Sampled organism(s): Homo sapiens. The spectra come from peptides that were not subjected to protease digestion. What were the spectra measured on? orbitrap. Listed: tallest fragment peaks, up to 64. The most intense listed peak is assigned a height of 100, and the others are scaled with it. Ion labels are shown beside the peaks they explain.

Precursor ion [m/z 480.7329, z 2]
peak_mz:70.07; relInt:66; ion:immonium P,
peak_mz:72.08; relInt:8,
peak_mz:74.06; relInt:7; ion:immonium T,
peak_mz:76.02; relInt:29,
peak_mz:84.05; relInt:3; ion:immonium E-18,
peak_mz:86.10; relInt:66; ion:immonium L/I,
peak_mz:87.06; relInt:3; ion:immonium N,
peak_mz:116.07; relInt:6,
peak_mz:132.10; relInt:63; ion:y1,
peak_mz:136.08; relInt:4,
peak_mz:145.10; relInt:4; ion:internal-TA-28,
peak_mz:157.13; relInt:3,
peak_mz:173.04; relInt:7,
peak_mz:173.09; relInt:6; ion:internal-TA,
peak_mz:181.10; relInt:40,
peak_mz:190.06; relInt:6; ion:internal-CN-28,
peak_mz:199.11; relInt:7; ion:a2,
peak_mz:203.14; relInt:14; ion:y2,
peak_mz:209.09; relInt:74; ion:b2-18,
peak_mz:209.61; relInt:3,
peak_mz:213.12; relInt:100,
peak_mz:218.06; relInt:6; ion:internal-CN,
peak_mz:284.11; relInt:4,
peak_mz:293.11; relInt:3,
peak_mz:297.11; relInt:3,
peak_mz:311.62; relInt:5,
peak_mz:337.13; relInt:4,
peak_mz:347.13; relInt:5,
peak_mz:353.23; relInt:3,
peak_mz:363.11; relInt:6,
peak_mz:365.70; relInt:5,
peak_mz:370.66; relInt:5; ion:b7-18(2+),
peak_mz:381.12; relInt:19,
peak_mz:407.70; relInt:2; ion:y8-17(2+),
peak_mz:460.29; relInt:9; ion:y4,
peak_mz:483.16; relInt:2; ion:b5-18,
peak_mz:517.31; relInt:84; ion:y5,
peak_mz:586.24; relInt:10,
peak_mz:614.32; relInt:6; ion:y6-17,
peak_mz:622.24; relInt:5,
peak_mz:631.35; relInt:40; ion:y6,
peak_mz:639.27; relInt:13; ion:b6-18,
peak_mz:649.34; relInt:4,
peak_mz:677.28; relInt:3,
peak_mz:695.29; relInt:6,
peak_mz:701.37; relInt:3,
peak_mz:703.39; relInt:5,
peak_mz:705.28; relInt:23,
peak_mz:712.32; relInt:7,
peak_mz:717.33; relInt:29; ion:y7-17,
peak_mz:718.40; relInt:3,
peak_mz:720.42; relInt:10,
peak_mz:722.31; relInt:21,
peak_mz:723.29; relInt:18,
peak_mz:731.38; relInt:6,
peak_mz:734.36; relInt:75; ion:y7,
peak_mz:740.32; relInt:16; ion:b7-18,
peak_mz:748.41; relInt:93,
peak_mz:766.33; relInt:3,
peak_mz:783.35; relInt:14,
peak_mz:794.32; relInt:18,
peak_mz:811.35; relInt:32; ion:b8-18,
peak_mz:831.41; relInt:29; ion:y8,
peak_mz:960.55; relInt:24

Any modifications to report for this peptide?
No modification to report.

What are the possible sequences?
{"EPCNGRTAL": "high"}